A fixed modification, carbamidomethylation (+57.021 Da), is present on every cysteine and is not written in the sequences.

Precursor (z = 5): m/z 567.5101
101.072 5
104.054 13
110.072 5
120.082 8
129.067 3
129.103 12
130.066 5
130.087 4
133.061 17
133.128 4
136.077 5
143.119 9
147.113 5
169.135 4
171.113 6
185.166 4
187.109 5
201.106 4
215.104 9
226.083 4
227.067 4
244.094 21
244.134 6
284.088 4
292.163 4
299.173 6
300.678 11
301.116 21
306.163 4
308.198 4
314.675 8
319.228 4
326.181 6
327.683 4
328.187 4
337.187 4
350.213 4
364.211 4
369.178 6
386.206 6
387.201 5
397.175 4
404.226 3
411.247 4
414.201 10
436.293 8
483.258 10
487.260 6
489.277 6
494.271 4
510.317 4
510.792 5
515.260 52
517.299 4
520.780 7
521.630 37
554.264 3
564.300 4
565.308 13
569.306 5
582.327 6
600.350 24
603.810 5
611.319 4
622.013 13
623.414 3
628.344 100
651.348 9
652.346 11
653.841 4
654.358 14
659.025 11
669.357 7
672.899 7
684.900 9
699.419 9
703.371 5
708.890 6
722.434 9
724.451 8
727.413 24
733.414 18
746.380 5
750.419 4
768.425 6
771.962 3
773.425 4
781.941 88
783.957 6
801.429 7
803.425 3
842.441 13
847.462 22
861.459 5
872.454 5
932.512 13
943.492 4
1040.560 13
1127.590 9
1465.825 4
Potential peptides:
- TREQLVDQGIMPPLKSPAAFHEQIK (0.99)
Elemental formula: C126H205N35O37S
Calculated mass: 2832.4956 Da
Matched intensity: 69%
Protein match: Myocardin-related transcription factor B (MRTFB, Q9ULH7)
Position in protein: 51-75
Organism: Homo sapiens
Identified fragments:
147.113 → y1
517.299 → y4
654.358 → y5
327.683 → y5²⁺
801.429 → y6
1040.560 → y9
520.780 → y9²⁺
1127.590 → y10
564.300 → y10²⁺
1465.825 → y13
733.414 → y13²⁺
489.277 → y13³⁺
781.941 → y14²⁺
521.630 → y14³⁺
847.462 → y15²⁺
565.308 → y15³⁺
932.512 → y17²⁺
622.013 → y17³⁺
387.201 → b3
515.260 → b4
628.344 → b5
314.675 → b5²⁺
727.413 → b6
364.211 → b6²⁺
842.441 → b7
129.103 → y1-H2O
130.087 → y1-NH3
773.425 → y14-NH3²⁺
611.319 → b5-NH3
306.163 → b5-NH3²⁺
600.350 → a5
699.419 → a6
143.119 → int(GI-CO)
171.113 → int(GI)
187.109 → int(VD-CO)
215.104 → int(VD)
244.094 → int(DQ)
299.173 → int(QGI)
301.116 → int(DQG)
308.198 → int(PPL)
328.187 → int(LVD)
414.201 → int(DQGI)
436.293 → int(PPLK)
101.072 → Q immonium
104.054 → M immonium
110.072 → H immonium
120.082 → F immonium

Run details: Organism(s): Homo sapiens. Conditions of this sample: extract: whole proteome; method: triplex SILAC (light/medium/heavy), basic reversed-phase fractionation, Q Exactive; silac mix: light DMSO, medium lenalidomide 1 uM, heavy lenalidomide 10 uM; fraction: 14. Peptides were produced with trypsin as the protease. Fragmentation used: HCD.